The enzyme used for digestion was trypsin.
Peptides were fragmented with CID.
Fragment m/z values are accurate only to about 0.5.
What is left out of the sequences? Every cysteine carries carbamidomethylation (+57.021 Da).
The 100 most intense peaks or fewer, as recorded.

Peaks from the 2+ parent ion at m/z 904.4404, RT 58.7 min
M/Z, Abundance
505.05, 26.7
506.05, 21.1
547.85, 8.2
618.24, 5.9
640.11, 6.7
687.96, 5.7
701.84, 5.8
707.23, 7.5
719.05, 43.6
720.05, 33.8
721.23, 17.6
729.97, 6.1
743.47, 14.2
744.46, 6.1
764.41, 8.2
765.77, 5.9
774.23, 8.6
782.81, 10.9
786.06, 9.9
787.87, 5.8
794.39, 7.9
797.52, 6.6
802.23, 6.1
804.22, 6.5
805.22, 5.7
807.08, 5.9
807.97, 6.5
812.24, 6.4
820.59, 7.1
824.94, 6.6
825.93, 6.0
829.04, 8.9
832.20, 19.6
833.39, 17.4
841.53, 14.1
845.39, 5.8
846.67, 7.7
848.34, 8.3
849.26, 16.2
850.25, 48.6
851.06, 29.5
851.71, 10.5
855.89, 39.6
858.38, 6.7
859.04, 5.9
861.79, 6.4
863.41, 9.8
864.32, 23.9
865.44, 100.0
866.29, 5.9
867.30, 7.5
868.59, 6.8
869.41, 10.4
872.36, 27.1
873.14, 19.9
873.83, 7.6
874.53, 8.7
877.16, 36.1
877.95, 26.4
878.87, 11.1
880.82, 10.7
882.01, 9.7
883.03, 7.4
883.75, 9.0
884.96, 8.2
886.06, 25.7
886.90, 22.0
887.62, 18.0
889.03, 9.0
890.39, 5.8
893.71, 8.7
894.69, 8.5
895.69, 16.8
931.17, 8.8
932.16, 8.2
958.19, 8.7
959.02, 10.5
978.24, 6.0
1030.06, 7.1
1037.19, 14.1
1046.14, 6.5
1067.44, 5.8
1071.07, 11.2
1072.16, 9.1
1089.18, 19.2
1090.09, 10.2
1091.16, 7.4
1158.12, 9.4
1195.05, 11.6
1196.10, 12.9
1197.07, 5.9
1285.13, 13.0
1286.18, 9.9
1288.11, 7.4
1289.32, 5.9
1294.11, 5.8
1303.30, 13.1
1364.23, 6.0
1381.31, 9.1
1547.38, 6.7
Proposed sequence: SIIDM(ox)DADVITIENSR [probable]
Mods: oxidation on M5
Precursor error: -0.4 ppm
Explained intensity: 15%
Neutral mass: 1806.866 Da
Residues whose order the peaks leave open: S1-I2, I3-D8, E13-R16
Matched peaks:
505.05,y4
618.24,y5
719.05,y6
804.22,y14++
832.20,y7
877.16,b8
931.17,y8
958.19,b9-H2O
1089.18,b10
1090.09,b10 13C
1303.30,b12